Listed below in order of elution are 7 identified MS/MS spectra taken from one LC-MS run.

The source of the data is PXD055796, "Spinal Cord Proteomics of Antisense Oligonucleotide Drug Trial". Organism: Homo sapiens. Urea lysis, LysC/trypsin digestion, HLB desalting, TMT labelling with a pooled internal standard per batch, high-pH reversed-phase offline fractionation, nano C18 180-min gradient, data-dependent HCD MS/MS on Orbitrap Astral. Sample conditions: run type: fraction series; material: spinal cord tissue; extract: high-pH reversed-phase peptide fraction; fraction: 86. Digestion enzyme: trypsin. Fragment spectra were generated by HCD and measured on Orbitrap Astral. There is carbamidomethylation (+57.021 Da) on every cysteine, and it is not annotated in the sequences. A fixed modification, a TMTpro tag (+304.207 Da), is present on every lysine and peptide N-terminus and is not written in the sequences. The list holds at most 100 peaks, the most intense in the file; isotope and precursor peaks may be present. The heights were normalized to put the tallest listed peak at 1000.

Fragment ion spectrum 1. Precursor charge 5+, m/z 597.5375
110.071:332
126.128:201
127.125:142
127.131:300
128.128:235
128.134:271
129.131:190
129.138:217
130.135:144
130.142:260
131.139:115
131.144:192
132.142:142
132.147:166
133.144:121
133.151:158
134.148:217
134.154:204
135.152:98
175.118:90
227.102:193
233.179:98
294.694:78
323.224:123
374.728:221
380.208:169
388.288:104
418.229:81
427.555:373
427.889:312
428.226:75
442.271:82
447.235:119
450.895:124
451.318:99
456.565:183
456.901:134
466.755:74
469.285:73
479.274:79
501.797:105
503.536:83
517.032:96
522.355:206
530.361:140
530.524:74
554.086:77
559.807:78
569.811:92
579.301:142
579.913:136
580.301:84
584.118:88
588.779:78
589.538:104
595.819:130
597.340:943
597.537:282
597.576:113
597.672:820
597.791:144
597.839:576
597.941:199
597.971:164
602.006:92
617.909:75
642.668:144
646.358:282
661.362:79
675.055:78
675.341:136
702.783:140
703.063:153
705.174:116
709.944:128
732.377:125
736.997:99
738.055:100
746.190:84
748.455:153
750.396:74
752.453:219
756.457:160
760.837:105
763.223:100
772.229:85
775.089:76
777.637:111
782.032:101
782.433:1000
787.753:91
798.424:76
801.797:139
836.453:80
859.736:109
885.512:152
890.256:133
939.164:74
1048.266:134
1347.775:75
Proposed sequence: HHQQPPHNSLPKPEPEAK
Conf.: 99%
Other contenders: none found
Mods: only the fixed ones; Formula: C115[13C]21H214N32[15N]6O36; Taxon: Homo sapiens
Peak labels:
  110.071 imm(H)
  126.128 reporter ion
  127.125 reporter ion
  127.131 reporter ion
  128.128 reporter ion
  128.134 reporter ion
  129.131 reporter ion
  129.138 reporter ion
  130.135 reporter ion
  130.142 reporter ion
  131.139 reporter ion
  131.144 reporter ion
  132.142 reporter ion
  132.147 reporter ion
  133.144 reporter ion
  133.151 reporter ion
  134.148 reporter ion
  134.154 reporter ion
  135.152 reporter ion
  374.728 y4^2
  418.229 b4^2
  427.555 b8^3
  427.889 b8^3 isotope
  428.226 b8^3 2nd isotope
  442.271 b1
  451.318 y1
  456.565 b9^3
  456.901 b9^3 isotope
  466.755 b5^2
  522.355 y2
  597.537 precursor^5
  675.341 b9-H2O^2
  703.063 b13^3
  732.377 b10-NH3^2
  748.455 y4
  752.453 y8^2
  756.457 PKPE internal

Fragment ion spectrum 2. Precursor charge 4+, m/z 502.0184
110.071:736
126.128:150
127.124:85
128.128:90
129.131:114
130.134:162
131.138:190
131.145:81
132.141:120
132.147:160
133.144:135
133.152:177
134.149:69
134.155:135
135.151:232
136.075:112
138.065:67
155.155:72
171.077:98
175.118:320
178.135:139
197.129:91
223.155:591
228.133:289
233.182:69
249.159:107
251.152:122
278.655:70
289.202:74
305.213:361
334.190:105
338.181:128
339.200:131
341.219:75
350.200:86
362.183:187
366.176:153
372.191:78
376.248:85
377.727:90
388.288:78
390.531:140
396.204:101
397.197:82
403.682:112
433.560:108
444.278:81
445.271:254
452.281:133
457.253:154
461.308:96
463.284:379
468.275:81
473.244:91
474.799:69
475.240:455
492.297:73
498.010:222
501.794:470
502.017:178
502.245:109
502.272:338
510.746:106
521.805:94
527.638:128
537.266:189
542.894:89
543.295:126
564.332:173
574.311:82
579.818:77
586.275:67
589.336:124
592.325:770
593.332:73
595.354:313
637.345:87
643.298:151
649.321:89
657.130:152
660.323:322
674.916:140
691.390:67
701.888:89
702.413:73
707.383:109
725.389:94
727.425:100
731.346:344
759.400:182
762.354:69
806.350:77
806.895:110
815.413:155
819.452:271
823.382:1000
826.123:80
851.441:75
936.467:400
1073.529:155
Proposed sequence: ASEVQLHLYGQHYR
Conf.: 99%
Other contenders: none found
Mods: only the fixed ones; Formula: C84[13C]7H138N24[15N]2O25; Taxon: Homo sapiens
Peak labels:
  110.071 imm(H)
  126.128 reporter ion
  127.124 reporter ion
  128.128 reporter ion
  129.131 reporter ion
  130.134 reporter ion
  131.138 reporter ion
  131.145 reporter ion
  132.141 reporter ion
  132.147 reporter ion
  133.144 reporter ion
  133.152 reporter ion
  134.149 reporter ion
  134.155 reporter ion
  135.151 reporter ion
  136.075 imm(Y)
  175.118 y1
  223.155 LH-CO internal
  228.133 VQ internal
  251.152 LH internal
  305.213 cleaved tag
  338.181 y2
  341.219 VQL internal
  376.248 b1
  396.204 y9^3
  403.682 y6-NH3^2
  445.271 b2-H2O
  463.284 b2
  475.240 y3
  502.017 precursor^4
  502.272 precursor^4 isotope
  537.266 y8^2
  564.332 a3
  574.311 b3-H2O
  586.275 y4-NH3
  592.325 b3
  593.332 b3 isotope
  643.298 y5-NH3
  649.321 y10-NH3^2
  660.323 y5
  691.390 b4
  701.888 b10^2
  707.383 y11^2
  806.350 y6-NH3
  806.895 y13-NH3^2
  815.413 y13^2
  819.452 b5
  823.382 y6
  936.467 y7
  1073.529 y8

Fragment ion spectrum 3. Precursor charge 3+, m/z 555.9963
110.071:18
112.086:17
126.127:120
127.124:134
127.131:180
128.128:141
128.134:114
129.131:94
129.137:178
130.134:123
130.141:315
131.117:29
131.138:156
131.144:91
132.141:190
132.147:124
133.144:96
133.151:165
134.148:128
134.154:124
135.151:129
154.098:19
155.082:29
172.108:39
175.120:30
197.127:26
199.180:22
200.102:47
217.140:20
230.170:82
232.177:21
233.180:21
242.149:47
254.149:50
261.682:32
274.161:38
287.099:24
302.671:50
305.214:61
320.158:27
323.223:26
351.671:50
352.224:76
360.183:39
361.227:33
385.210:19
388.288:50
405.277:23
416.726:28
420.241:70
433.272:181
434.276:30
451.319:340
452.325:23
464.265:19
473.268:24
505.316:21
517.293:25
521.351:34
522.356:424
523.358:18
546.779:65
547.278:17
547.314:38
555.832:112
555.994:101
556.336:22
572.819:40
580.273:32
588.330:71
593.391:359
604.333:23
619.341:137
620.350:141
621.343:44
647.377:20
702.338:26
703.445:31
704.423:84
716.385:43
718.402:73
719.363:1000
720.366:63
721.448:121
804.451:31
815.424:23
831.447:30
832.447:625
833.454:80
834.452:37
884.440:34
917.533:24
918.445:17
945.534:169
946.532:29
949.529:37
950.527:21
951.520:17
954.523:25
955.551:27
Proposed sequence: QNGDLLQAAK
Conf.: 99%
Other contenders: none found
Mods: only the fixed ones; Formula: C60[13C]14H126N16[15N]4O22; Taxon: Homo sapiens
Peak labels:
  126.127 reporter ion
  127.124 reporter ion
  127.131 reporter ion
  128.128 reporter ion
  128.134 reporter ion
  129.131 reporter ion
  129.137 reporter ion
  130.134 reporter ion
  130.141 reporter ion
  131.138 reporter ion
  131.144 reporter ion
  132.141 reporter ion
  132.147 reporter ion
  133.144 reporter ion
  133.151 reporter ion
  134.148 reporter ion
  134.154 reporter ion
  135.151 reporter ion
  172.108 QA-CO internal
  200.102 QA internal
  242.149 LQ internal
  261.682 y2^2
  287.099 NGD internal
  305.214 cleaved tag
  361.227 y4^2
  405.277 a1
  433.272 b1
  434.276 b1 isotope
  451.319 y1
  452.325 y1 isotope
  522.356 y2
  523.358 y2 isotope
  547.314 b2
  555.994 precursor^3
  593.391 y3
  604.333 b3
  702.338 b4-NH3
  703.445 y4-H2O
  704.423 y4-NH3
  719.363 b4
  720.366 b4 isotope
  721.448 y4
  804.451 a5
  815.424 b5-NH3
  832.447 b5
  833.454 b5 isotope
  834.452 b5 2nd isotope
  917.533 a6
  945.534 b6
  946.532 b6 isotope

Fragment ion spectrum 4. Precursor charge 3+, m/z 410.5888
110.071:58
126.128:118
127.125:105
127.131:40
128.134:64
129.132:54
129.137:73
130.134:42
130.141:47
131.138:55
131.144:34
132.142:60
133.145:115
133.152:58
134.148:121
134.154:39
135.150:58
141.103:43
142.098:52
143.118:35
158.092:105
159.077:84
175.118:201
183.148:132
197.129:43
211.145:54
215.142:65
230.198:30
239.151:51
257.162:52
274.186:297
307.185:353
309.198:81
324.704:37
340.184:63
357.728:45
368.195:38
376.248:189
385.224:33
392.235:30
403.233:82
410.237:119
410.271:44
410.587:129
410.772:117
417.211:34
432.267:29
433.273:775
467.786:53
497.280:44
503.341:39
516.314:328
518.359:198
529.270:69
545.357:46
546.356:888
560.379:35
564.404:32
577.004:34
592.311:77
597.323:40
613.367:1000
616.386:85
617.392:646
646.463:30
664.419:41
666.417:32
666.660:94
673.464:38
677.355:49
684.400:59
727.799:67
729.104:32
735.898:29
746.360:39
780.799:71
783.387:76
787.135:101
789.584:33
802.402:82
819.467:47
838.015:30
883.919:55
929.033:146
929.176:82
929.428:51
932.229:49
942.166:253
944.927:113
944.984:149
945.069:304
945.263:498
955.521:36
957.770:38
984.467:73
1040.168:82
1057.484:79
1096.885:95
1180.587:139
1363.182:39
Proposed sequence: AGLAPLEVR
Conf.: 99%
Other contenders: none found
Mods: only the fixed ones; Formula: C49[13C]7H97N13[15N]2O15; Taxon: Homo sapiens
Peak labels:
  126.128 reporter ion
  127.125 reporter ion
  127.131 reporter ion
  128.134 reporter ion
  129.132 reporter ion
  129.137 reporter ion
  130.134 reporter ion
  130.141 reporter ion
  131.138 reporter ion
  131.144 reporter ion
  132.142 reporter ion
  133.145 reporter ion
  133.152 reporter ion
  134.148 reporter ion
  134.154 reporter ion
  135.150 reporter ion
  158.092 y1-NH3
  175.118 y1
  183.148 PL-CO internal
  211.145 PL internal
  257.162 y2-NH3
  274.186 y2
  307.185 y5^2
  340.184 PLE internal
  376.248 b1
  385.224 y3-H2O
  403.233 y3
  410.587 precursor^3
  433.273 b2
  516.314 y4
  518.359 a3
  546.356 b3
  613.367 y5
  617.392 b4
  684.400 y6

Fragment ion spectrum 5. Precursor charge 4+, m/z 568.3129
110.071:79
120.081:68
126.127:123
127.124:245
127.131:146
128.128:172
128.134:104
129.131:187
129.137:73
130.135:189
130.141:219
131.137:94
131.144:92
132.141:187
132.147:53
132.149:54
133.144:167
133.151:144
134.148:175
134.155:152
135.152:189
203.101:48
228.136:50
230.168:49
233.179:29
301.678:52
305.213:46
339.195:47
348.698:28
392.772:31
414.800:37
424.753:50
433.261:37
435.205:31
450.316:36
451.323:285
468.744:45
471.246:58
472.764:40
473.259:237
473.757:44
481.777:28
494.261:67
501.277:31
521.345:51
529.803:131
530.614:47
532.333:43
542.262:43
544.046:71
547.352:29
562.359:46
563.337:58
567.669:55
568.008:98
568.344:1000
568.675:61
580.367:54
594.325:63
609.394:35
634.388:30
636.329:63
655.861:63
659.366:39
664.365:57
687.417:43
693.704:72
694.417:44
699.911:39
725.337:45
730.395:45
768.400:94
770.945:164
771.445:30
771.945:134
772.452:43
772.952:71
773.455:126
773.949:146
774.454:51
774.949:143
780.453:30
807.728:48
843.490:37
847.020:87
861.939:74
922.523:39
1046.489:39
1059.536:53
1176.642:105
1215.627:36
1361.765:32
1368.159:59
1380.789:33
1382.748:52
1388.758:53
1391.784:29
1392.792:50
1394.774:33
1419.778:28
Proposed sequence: LEFHNIETGIMTEK
Conf.: 99%
Other contenders: none found
Mods: only the fixed ones; Formula: C89[13C]14H166N20[15N]4O30S; Taxon: Homo sapiens
Peak labels:
  110.071 imm(H)
  120.081 imm(F)
  126.127 reporter ion
  127.124 reporter ion
  127.131 reporter ion
  128.128 reporter ion
  128.134 reporter ion
  129.131 reporter ion
  129.137 reporter ion
  130.135 reporter ion
  130.141 reporter ion
  131.137 reporter ion
  131.144 reporter ion
  132.141 reporter ion
  132.147 reporter ion
  132.149 reporter ion
  133.144 reporter ion
  133.151 reporter ion
  134.148 reporter ion
  134.155 reporter ion
  135.152 reporter ion
  305.213 cleaved tag
  451.323 y1
  473.259 b5^2
  473.757 b5^2 isotope
  529.803 b6^2
  547.352 b2
  562.359 y2-H2O
  563.337 y2-NH3
  580.367 y2
  594.325 b7^2
  636.329 b8-NH3^2
  664.365 b9-H2O^2
  694.417 b3

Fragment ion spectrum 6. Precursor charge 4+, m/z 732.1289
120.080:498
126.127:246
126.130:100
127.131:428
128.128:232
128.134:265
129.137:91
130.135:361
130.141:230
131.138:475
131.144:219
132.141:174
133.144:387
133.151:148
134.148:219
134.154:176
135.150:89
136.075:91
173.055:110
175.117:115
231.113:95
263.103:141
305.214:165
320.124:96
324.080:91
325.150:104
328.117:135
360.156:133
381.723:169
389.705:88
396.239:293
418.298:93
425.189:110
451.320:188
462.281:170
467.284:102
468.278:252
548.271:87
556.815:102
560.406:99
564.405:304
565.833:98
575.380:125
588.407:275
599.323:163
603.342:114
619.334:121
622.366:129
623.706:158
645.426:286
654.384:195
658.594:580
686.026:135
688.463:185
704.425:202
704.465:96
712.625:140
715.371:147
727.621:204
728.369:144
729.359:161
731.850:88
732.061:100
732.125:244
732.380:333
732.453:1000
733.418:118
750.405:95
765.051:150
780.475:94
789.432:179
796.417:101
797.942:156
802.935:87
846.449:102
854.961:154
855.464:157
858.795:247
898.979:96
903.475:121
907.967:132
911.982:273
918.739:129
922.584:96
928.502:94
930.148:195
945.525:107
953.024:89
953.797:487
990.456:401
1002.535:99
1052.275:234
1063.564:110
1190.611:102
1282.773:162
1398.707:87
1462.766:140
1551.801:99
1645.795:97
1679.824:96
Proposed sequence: YMEFDLNNEGEIDLMSLKR
Conf.: 99%
Other contenders: none found
Mods: only the fixed ones; Formula: C116[13C]14H207N27[15N]4O40S2; Taxon: Homo sapiens
Peak labels:
  120.080 imm(F)
  126.127 reporter ion
  126.130 reporter ion
  127.131 reporter ion
  128.128 reporter ion
  128.134 reporter ion
  129.137 reporter ion
  130.135 reporter ion
  130.141 reporter ion
  131.138 reporter ion
  131.144 reporter ion
  132.141 reporter ion
  133.144 reporter ion
  133.151 reporter ion
  134.148 reporter ion
  134.154 reporter ion
  135.150 reporter ion
  136.075 imm(Y)
  175.117 y1
  305.214 cleaved tag
  360.156 DLM internal
  468.278 b1
  599.323 b2
  727.621 precursor-H2O^4
  728.369 b3
  732.125 precursor^4
  732.380 precursor^4 isotope
  789.432 y11-NH3^2
  797.942 y11^2
  846.449 y12-NH3^2
  854.961 y12^2
  855.464 y12^2 isotope
  903.475 y13-NH3^2
  911.982 y13^2
  990.456 b5

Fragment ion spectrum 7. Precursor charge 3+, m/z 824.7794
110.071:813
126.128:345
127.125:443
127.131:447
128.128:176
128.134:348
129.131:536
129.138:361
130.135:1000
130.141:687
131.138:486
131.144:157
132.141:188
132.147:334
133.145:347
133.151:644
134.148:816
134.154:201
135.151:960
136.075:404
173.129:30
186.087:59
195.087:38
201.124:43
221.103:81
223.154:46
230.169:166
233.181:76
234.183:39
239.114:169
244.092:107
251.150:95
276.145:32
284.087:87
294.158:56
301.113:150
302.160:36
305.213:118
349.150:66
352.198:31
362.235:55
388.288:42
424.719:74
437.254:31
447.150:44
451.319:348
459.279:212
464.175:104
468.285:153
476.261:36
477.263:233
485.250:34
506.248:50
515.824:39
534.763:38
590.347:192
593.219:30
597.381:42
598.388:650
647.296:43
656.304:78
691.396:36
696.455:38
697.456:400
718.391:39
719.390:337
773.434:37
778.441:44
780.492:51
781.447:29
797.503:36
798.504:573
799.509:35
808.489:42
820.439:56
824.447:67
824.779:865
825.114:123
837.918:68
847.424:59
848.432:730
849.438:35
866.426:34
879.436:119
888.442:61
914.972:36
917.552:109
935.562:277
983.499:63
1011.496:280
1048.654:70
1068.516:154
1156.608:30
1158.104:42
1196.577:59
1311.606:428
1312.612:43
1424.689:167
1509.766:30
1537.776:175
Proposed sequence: GDLEEYGQDLLHTVFK
Conf.: 99%
Other contenders: none found
Mods: only the fixed ones; Formula: C100[13C]14H176N22[15N]4O34; Taxon: Homo sapiens
Peak labels:
  110.071 imm(H)
  126.128 reporter ion
  127.125 reporter ion
  127.131 reporter ion
  128.128 reporter ion
  128.134 reporter ion
  129.131 reporter ion
  129.138 reporter ion
  130.135 reporter ion
  130.141 reporter ion
  131.138 reporter ion
  131.144 reporter ion
  132.141 reporter ion
  132.147 reporter ion
  133.145 reporter ion
  133.151 reporter ion
  134.148 reporter ion
  134.154 reporter ion
  135.151 reporter ion
  136.075 imm(Y)
  173.129 TV-CO internal
  186.087 GQ internal
  201.124 TV internal
  221.103 HT-H2O internal
  223.154 LH-CO internal
  239.114 HT internal
  244.092 QD internal
  251.150 LH internal
  301.113 GQD internal
  305.213 cleaved tag
  349.150 YGQ internal
  352.198 LHT internal
  362.235 b1
  451.319 y1
  459.279 y5-H2O^2
  464.175 YGQD internal
  468.285 y5^2
  477.263 b2
  485.250 HTVF internal
  515.824 y6-H2O^2
  590.347 b3
  598.388 y2
  691.396 a4
  697.456 y3
  719.390 b4
  780.492 y4-H2O
  798.504 y4
  799.509 y4 isotope
  820.439 a5
  824.779 precursor^3
  825.114 precursor^3 isotope
  837.918 b12^2
  848.432 b5
  849.438 b5 isotope
  879.436 b13-H2O^2
  888.442 b13^2
  917.552 y5-H2O
  935.562 y5
  983.499 a6
  1011.496 b6
  1048.654 y6
  1068.516 b7
  1196.577 b8
  1311.606 b9
  1312.612 b9 isotope
  1424.689 b10
  1509.766 a11
  1537.776 b11